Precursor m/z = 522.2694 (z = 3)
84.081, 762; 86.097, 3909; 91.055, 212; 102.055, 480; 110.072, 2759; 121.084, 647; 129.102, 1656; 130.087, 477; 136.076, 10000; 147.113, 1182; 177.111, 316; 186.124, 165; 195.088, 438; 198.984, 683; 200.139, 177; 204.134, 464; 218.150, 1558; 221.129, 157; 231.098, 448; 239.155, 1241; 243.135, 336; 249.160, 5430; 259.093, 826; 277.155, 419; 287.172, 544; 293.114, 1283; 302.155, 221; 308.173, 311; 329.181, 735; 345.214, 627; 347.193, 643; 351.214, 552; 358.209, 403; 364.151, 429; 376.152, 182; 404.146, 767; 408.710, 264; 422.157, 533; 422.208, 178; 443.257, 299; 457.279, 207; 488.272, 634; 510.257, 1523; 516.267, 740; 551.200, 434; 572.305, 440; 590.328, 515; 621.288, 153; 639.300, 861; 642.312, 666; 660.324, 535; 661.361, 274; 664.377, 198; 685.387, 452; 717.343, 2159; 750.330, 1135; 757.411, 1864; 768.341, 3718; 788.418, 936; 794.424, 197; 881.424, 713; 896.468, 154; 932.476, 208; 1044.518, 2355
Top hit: HGIAHSGGVLDVAM(ox)GK
Confidence: 99%
PTMs: oxidation on M14 | Elemental formula: C66H109N21O21S | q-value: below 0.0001 | Precursor neutral mass: 1563.786 Da | Order taken from the database: H1-G2, A4-H5, L10-D11, A13-M14
Labelled peaks: y1 = 147.113, y2 = 204.134, y4 = 422.208, b2 = 195.088, b3 = 308.173, b5 = 516.267, b6²⁺ = 302.155, b7 = 660.324, b8 = 717.343, b9²⁺ = 408.710, b11 = 1044.518, b12²⁺ = 572.305, y1-H2O = 129.102, y1-NH3 = 130.087, y2-H2O = 186.124, y3-CH4SO = 287.172, y4-CH4SO = 358.209, y5-CH4SO = 457.279, y7-CH4SO = 685.387, b7-H2O = 642.312, a5 = 488.272, imm. K-NH3 = 84.081, imm. L/I = 86.097, imm. H = 110.072
Likely also present: YIEEYEAK (2+), giving y2 = 218.150, b2 = 277.155, y3 = 347.193, y4 = 510.257, y5 = 639.300, y6 = 768.341, y7 = 881.424

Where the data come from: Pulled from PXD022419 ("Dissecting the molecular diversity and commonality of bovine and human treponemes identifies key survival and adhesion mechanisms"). Conditions of this sample: organism: Treponema phagedenis; material: cell pellet. Enzymatic digestion was performed using trypsin. MS/MS acquired on Q Exactive.